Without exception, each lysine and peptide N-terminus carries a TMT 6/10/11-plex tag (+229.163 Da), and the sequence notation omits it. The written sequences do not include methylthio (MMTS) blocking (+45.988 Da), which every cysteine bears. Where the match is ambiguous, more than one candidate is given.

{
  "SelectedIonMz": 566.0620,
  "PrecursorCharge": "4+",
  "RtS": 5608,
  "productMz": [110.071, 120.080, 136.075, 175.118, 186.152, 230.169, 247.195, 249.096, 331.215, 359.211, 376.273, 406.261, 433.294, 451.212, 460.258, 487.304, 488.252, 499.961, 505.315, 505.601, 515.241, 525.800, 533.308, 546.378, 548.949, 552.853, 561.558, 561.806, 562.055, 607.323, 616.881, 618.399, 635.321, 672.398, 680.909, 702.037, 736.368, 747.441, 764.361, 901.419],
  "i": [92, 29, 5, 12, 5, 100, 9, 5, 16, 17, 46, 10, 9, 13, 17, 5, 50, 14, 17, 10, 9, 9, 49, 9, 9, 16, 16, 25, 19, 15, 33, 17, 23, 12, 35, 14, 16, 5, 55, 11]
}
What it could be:
1) EEFEHQQKELEK, 0.99
Elemental formula: C92[13C]12H164N21[15N]3O31; Precursor error: -5.3 ppm; Cleavages seen: 11 of 11
Identified fragments: [(110.071, "imm H"), (120.080, "imm F"), (230.169, "whole tag"), (331.215, "a1"), (359.211, "b1"), (376.273, "y1"), (451.212, "b5^2"), (460.258, "a2"), (487.304, "y2-H2O"), (488.252, "b2"), (499.961, "y8^3"), (505.315, "y2"), (505.601, "b8^3"), (515.241, "b6^2"), (552.853, "y5^2"), (561.558, "p-H2O^4"), (561.806, "p-NH3^4"), (562.055, "p-NH3^4 13C"), (607.323, "a3"), (616.881, "y6^2"), (618.399, "y3"), (635.321, "b3"), (672.398, "y7-NH3^2"), (680.909, "y7^2"), (736.368, "a4"), (747.441, "y4"), (764.361, "b4"), (901.419, "b5")]

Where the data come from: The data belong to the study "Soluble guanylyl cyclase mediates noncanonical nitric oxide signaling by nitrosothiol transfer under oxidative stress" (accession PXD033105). Organisms in this study: Mus musculus and Rattus norvegicus. The proteins underwent trypsin digestion. Measurements were performed with Q Exactive HF as the instrument.